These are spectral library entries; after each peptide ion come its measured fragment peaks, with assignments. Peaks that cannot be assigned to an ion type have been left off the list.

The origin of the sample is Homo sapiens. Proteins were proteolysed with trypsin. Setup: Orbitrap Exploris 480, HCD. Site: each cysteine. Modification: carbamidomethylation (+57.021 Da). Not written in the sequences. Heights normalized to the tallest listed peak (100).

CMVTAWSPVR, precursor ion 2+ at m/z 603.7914
[
(133.043,10) = a1
(175.119,19) = y1
(264.082,44) = a2
(292.077,70) = b2
(391.145,19) = b3
(458.268,30) = y4
(644.349,38) = y5
(715.389,33) = y6
(816.430,94) = y7
(915.499,100) = y8
]
Reliability: secure

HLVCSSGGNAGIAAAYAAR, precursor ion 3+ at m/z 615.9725
[
(136.075,16) = immonium Y
(143.080,9) = int AA
(175.119,11) = y1
(480.253,26) = y4
(483.703,10) = b10-NH3++
(492.220,26) = b10++
(520.730,18) = b11++
(551.291,37) = y5
(622.328,46) = y6
(693.365,100) = y7
(798.358,13) = b8
(863.464,38) = y9
(912.389,21) = b9
(1040.449,73) = b11
]
Reliability: secure

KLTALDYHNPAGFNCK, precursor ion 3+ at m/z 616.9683
[
(110.071,54) = immonium H
(120.080,17) = immonium F
(129.102,100) = y1-H2O
(130.086,13) = y1-NH3
(136.076,41) = immonium Y
(147.112,18) = y1
(226.117,11) = int PAG
(397.183,11) = y7++
(471.753,10) = b8++
(520.256,10) = b9-NH3++
(528.781,21) = b9++
(611.293,13) = precursor-NH3+++
(611.626,17) = precursor-NH3+++ isotope
(625.272,19) = y5
(642.378,8) = b6
(696.309,14) = y6
(718.328,10) = y12++
(753.834,10) = y13++
(793.364,66) = y7
(795.356,12) = y14-H2O++
(804.360,25) = y14++
(860.900,13) = y15++
(907.412,62) = y8
]
Reliability: probable